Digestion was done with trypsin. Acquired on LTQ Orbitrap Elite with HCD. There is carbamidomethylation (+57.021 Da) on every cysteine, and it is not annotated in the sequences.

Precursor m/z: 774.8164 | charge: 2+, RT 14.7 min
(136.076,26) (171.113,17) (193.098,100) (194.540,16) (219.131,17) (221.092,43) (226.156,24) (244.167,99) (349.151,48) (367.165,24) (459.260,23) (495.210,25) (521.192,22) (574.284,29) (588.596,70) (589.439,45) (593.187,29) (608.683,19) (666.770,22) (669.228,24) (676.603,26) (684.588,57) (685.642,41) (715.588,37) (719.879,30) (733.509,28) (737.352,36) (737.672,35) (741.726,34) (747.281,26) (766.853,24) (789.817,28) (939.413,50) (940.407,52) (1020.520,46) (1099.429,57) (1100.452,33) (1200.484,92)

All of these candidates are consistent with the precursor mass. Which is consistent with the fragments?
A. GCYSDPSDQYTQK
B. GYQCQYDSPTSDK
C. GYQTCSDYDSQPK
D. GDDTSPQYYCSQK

Option C, GYQTCSDYDSQPK.

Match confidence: 99%
Identified fragments: imm. Y (136.076), a2 (193.098), b2 (221.092), y2-H2O (226.156), y2 (244.167), b3 (349.151), y4 (459.260), y5 (574.284), y6 (737.352), y8 (939.413), y9 (1099.429), y10 (1200.484)